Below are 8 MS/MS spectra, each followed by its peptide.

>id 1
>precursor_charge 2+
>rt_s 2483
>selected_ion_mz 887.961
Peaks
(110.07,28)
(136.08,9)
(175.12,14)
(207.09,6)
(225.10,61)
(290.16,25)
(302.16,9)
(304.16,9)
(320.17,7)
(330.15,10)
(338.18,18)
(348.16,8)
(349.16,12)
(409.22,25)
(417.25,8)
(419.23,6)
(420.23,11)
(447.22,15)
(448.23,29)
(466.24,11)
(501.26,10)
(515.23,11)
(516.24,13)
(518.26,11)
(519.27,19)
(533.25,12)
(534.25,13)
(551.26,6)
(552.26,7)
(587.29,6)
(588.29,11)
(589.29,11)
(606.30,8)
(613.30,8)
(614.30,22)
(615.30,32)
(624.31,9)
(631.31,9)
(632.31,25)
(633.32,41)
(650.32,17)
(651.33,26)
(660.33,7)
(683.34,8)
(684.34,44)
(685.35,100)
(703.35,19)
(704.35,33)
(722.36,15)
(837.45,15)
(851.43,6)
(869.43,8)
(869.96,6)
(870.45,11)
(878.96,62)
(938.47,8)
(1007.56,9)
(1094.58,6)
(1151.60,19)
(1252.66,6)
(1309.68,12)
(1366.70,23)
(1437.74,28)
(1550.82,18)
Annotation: 175.12 (y1), 304.16 (y2), 417.25 (y3), 837.45 (y7), 1007.56 (y9), 1094.58 (y10), 1151.60 (y11), 1252.66 (y12), 1309.68 (y13), 1366.70 (y14), 1437.74 (y15), 1550.82 (y16), 225.10 (b2), 338.18 (b3), 409.22 (b4), 466.24 (b5), 624.31 (b7), 938.47 (b11), 207.09 (b2-H2O), 320.17 (b3-H2O), 448.23 (b5-H2O), 606.30 (b7-H2O), 878.96 (precursor-H2O 2+), 110.07 (immonium H), 136.08 (immonium Y)
Top hit: HSIAGGTGSGLGSYLLER
Match probability: 99%
Molecular formula: C76H123N23O26
Theoretical neutral mass: 1773.9010 Da

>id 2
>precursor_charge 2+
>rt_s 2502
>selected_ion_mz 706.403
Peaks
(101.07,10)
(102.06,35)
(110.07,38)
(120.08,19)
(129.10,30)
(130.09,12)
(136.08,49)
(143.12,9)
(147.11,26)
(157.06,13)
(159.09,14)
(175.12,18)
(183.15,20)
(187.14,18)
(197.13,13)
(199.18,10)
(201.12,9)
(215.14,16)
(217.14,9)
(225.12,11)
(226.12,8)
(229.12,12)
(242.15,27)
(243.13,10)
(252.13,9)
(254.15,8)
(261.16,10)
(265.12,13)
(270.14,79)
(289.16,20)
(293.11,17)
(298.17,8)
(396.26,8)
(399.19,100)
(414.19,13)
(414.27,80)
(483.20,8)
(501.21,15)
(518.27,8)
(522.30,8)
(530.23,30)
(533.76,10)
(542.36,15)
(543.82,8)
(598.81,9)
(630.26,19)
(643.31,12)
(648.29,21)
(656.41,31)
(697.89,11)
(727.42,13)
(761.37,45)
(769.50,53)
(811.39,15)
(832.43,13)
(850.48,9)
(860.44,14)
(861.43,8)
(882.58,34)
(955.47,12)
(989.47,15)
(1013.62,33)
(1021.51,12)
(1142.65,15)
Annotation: 147.11 (y1), 414.27 (y4), 542.36 (y5), 656.41 (y6), 769.50 (y7), 882.58 (y8), 1013.62 (y9), 1142.65 (y10), 270.14 (b2), 399.19 (b3), 530.23 (b4), 643.31 (b5), 129.10 (y1-H2O), 130.09 (y1-NH3), 396.26 (y4-H2O), 252.13 (b2-H2O), 242.15 (a2), 697.89 (precursor-NH3 2+), 201.12 (internal VE-CO), 229.12 (internal VE), 101.07 (immonium Q), 102.06 (immonium E)
Top hit: [+42.0106]-QVEMILNKPGLK
Match probability: 99%
Molecular formula: C63H110N16O18S
Theoretical neutral mass: 1410.7905 Da
Protein's organism: Homo sapiens

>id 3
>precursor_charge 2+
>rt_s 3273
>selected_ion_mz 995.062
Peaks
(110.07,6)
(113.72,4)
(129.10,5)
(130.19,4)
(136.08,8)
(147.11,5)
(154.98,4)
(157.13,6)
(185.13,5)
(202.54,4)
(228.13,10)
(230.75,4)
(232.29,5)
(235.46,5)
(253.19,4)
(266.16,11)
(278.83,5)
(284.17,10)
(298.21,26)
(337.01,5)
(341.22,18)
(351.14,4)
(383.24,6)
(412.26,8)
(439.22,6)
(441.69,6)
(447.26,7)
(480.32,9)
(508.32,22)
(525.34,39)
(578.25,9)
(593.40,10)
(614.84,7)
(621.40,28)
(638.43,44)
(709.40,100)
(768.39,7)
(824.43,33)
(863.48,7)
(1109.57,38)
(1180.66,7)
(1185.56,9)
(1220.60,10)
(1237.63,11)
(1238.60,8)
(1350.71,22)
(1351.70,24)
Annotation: 147.11 (y1), 284.17 (y2), 383.24 (y3), 709.40 (y6), 824.43 (y7), 1109.57 (y10), 1237.63 (y11), 1350.71 (y12), 185.13 (b2), 298.21 (b3), 525.34 (b5), 638.43 (b6), 129.10 (y1-H2O), 266.16 (y2-H2O), 1220.60 (y11-NH3), 508.32 (b5-NH3), 621.40 (b6-NH3), 157.13 (a2), 228.13 (internal LN), 341.22 (internal ILN), 412.26 (internal AILN), 110.07 (immonium H), 1351.70 (y12 isotope)
Top hit: IAILNIIQGEVDPTQVHK via the M+1 peak
Match probability: 90%
Molecular formula: C89H150N24O27
Theoretical neutral mass: 1987.1102 Da

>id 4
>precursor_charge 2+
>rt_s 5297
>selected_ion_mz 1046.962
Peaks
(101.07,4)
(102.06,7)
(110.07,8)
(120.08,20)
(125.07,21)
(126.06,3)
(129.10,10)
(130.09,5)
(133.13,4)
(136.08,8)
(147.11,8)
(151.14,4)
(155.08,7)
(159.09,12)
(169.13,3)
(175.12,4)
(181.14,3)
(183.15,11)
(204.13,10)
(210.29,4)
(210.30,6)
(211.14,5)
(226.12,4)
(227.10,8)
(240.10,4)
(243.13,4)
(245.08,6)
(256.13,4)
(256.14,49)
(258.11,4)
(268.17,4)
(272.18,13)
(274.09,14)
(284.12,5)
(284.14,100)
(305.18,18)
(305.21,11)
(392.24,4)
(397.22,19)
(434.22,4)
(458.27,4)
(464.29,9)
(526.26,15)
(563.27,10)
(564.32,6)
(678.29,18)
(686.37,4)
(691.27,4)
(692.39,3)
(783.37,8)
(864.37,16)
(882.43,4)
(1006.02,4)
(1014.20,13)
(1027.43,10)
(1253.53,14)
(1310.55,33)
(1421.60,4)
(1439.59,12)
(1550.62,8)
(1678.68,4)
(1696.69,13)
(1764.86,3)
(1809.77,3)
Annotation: 147.11 (y1), 204.13 (y2), 305.18 (y3), 434.22 (y4), 563.27 (y5), 678.29 (y6), 864.37 (y7), 1027.43 (y8), 1253.53 (y10), 1310.55 (y11), 1439.59 (y12), 1696.69 (y14), 1809.77 (y15), 284.14 (b2), 397.22 (b3), 526.26 (b4), 783.37 (b6), 129.10 (y1-H2O), 130.09 (y1-NH3), 1550.62 (y13-NH3), 1678.68 (y14-H2O), 256.14 (a2), 155.08 (internal GP), 227.10 (internal PE), 240.10 (internal EQ-H2O), 243.13 (internal IE), 245.08 (internal DE), 258.11 (internal EQ), 284.12 (internal EGP), 691.27 (internal PEYWD), 101.07 (immonium Q), 102.06 (immonium E), 136.08 (immonium Y), 159.09 (immonium W)
Top hit: PWIEQEGPEYWDEETGK
Match probability: 99%
Molecular formula: C95H129N21O33
Theoretical neutral mass: 2091.9062 Da

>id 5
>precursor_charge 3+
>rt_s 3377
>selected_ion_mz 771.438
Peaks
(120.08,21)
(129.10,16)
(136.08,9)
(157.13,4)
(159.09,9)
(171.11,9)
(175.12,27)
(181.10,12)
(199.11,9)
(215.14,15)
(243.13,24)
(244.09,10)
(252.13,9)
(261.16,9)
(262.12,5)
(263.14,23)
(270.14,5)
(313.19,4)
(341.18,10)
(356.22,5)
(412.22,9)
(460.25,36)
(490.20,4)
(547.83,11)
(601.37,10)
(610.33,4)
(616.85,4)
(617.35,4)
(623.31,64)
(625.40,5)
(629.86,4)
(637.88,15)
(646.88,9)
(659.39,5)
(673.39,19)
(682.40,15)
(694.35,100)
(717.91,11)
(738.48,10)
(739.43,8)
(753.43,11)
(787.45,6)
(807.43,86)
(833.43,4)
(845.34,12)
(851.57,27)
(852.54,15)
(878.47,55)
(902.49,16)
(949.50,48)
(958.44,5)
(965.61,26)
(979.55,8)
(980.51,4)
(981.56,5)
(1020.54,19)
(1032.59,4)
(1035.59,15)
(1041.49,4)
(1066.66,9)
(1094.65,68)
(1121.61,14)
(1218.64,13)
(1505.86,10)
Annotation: 175.12 (y1), 460.25 (y4), 623.31 (y5), 694.35 (y6), 807.43 (y7), 878.47 (y8), 949.50 (y9), 1020.54 (y10), 646.88 (b12 2+), 682.40 (b13 2+), 717.91 (b14 2+), 1505.86 (b15), 753.43 (b15 2+), 637.88 (b12-H2O 2+), 673.39 (b13-H2O 2+), 171.11 (internal GL), 244.09 (internal NE), 136.08 (immonium Y)
Top hit: [+43.0058]-GLKVLPIINEATAAAIAYGLDR
Match probability: 85%
Molecular formula: C104H174N28O31
Theoretical neutral mass: 2311.2900 Da
Protein's organism: Homo sapiens

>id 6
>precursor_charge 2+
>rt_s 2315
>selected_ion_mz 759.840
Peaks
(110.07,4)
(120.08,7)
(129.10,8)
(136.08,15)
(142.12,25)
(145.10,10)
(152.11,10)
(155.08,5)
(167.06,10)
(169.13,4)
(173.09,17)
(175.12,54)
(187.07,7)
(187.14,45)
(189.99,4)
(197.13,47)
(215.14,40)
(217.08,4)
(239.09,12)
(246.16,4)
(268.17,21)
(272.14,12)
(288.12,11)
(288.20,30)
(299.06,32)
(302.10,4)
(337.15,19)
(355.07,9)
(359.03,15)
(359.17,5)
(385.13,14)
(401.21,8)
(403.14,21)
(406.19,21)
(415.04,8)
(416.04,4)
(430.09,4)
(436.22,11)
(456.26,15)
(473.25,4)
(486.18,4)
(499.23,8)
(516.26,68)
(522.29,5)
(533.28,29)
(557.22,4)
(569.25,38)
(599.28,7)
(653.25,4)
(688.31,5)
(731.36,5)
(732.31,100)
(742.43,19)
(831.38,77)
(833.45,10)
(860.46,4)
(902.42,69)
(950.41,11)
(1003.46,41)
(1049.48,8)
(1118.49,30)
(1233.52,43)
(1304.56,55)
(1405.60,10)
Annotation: 175.12 (y1), 246.16 (y2), 406.19 (y3), 569.25 (y4), 732.31 (y5), 831.38 (y6), 902.42 (y7), 1003.46 (y8), 1118.49 (y9), 1233.52 (y10), 950.41 (b8), 145.10 (internal TA-CO), 155.08 (internal TA-H2O), 173.09 (internal TA), 217.08 (internal DT), 288.12 (internal DTA), 403.14 (internal DDTA), 136.08 (immonium Y)
Top hit: [+42.0106]-RSDDTAVYYC[+57.0215]AR
Match probability: 90%
Molecular formula: C63H95N19O23S
Theoretical neutral mass: 1517.6569 Da

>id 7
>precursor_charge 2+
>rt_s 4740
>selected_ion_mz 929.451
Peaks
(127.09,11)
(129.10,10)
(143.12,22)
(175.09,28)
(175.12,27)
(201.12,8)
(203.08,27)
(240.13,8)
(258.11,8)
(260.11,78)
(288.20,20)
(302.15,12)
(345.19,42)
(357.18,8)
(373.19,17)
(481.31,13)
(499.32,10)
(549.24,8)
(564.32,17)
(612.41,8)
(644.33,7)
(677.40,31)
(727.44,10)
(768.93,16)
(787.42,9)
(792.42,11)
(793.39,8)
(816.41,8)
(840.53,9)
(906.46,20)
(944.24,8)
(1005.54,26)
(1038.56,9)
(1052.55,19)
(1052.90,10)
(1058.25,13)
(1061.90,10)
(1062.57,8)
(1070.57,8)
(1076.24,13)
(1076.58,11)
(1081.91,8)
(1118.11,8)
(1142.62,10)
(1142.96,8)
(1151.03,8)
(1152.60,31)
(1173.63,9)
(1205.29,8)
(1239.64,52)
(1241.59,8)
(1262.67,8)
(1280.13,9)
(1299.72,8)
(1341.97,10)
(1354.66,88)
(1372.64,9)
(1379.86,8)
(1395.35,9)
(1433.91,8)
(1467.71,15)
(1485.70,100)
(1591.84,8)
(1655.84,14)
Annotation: 288.20 (y2), 564.32 (y4), 677.40 (y5), 792.42 (y6), 906.46 (y7), 1005.54 (y8), 1152.60 (y9), 1239.64 (y10), 1354.66 (y11), 1485.70 (y12), 203.08 (b2), 260.11 (b3), 373.19 (b4), 175.09 (a2), 345.19 (a4), 302.15 (internal MGI)
Top hit: AMGIMN[+0.9840]SFVNDIFERI
Match probability: 99%
Molecular formula: C82H128N20O25S2
Theoretical neutral mass: 1856.8801 Da

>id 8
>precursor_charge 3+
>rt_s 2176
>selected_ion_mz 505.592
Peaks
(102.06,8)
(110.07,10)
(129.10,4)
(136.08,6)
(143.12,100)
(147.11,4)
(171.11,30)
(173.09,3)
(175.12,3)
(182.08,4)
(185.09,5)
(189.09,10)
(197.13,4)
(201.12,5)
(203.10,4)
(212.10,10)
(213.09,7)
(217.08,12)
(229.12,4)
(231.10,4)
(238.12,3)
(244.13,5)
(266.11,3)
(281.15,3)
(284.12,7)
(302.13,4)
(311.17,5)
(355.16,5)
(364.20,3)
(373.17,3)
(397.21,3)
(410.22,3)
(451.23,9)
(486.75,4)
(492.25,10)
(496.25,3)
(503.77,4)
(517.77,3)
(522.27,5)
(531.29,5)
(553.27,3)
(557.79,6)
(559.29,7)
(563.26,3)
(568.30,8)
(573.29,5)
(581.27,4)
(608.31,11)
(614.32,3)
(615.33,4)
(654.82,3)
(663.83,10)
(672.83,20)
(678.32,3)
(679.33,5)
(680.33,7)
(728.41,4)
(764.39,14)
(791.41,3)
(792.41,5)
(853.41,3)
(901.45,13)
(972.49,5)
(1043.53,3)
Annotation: 182.08 (y1), 281.15 (y2), 492.25 (y4), 764.39 (y7), 901.45 (y8), 451.23 (y8 2+), 972.49 (y9), 486.75 (y9 2+), 1043.53 (y10), 522.27 (y10 2+), 557.79 (y11 2+), 608.31 (y12 2+), 672.83 (y13 2+), 171.11 (b2), 663.83 (y13-H2O 2+), 143.12 (a2), 173.09 (internal TA), 201.12 (internal VE-CO), 203.10 (internal ET-CO), 212.10 (internal PN), 213.09 (internal ET-H2O), 229.12 (internal VE), 231.10 (internal ET), 244.13 (internal TAA), 284.12 (internal ETA-H2O), 302.13 (internal ETA), 311.17 (internal PNV), 373.17 (internal ETAA), 410.22 (internal HGSK), 102.06 (immonium E), 110.07 (immonium H), 136.08 (immonium Y)
Top hit: AVETAAAHGSKPNVY
Match probability: 99%
Molecular formula: C66H103N19O22
Theoretical neutral mass: 1513.7525 Da
Protein's organism: Homo sapiens

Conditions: Organism(s): Homo sapiens. Peptides were fragmented with HCD.